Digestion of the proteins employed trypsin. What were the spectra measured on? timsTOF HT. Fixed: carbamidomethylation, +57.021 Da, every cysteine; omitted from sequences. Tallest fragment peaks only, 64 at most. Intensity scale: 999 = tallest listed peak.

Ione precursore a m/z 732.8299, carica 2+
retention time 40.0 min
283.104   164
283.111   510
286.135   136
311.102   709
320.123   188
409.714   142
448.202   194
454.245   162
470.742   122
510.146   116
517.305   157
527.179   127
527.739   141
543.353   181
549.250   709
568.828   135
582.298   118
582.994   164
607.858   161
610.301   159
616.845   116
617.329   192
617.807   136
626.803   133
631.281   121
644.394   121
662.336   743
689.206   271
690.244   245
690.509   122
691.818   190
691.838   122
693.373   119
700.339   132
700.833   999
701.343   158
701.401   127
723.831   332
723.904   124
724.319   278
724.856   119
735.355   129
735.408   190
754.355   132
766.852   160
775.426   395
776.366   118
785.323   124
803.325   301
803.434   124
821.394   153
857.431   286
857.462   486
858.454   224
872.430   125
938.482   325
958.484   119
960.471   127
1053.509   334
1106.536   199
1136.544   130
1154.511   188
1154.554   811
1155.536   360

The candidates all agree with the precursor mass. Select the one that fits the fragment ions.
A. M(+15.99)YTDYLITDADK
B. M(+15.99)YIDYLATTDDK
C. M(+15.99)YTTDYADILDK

Best fit: A
Looking at matched b and y ions, we get 11 for A, 2 for B and 3 for C.

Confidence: 0.99
Ion assignments: 700.833 prec-CH4SO(2+), 1154.554 y10, 662.336 y6, 311.102 b2, 549.250 y5, 283.111 a2, 775.426 y7, 1053.509 y9, 723.831 prec-H2O(2+), 938.482 y8, 803.325 b6, 724.319 prec-NH3(2+), 690.244 b5, 448.202 y4, 1136.544 y10-H2O, 527.179 b4, 785.323 b6-H2O